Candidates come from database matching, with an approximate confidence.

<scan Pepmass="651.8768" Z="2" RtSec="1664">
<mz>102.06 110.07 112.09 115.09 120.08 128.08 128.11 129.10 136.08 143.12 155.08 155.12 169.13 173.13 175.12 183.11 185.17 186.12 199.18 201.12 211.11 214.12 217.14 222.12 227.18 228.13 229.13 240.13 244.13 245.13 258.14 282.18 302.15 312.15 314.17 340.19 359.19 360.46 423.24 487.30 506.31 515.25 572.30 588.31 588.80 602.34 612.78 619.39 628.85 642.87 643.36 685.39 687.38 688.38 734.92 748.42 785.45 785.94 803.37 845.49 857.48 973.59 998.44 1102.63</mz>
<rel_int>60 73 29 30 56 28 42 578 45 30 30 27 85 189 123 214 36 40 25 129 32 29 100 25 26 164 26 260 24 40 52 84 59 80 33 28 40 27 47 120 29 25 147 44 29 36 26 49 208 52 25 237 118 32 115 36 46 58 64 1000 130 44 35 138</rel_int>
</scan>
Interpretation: VTEKPEILFAR
Estimated confidence: high, 99%
Other candidates: none found
Elemental formula: C60H99N15O17
Precursor mass error: +3.6 ppm
Bond coverage: 8 of 10
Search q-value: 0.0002
Source protein: Methionine--tRNA ligase (metG, B0MFJ8)
Location: 499-509
Measured neutral mass: 1301.739 Da
Residues the ladder does not order: L8-A10
Interpreted peaks: 845.49 [y7] | 240.13 [internal-EK-H2O] | 183.11 [b2-H2O] | 173.13 [a2] | 1102.63 [y9] | 201.12 [b2] | 175.12 [y1] | 487.30 [y8++] | 312.15 [b3-H2O] | 102.06 [E immonium] | 120.08 [F immonium] | 642.87 [precursor-H2O++] | 258.14 [internal-EK] | 619.39 [y5] | 423.24 [y7++] | 973.59 [y8] | 359.19 [internal-TEK] | 748.42 [y6] | 602.34 [y10++] | 112.09 [R-NH3 immonium] | 506.31 [y4] | 340.19 [internal-PEI] | 227.18 [internal-IL] | 229.13 [y2-NH3] | 643.36 [precursor-NH3++] | 199.18 [internal-IL-CO]

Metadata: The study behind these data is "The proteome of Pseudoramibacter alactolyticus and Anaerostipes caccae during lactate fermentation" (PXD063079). Organisms in this study: Anaerostipes caccae and Pseudoramibacter alactolyticus. Mid-exponential cell pellets lysed by bead beating in deoxycholate/B-PER, TCA precipitation, reduction/alkylation, trypsin digestion, C18 tip cleanup; label-free nanoLC-MS/MS on Q Exactive, C18, positive mode, Top10 DDA. Sample details: material: cells; time: mid-exponential phase. The protease used was trypsin. Instrument = Q Exactive; fragmentation = HCD.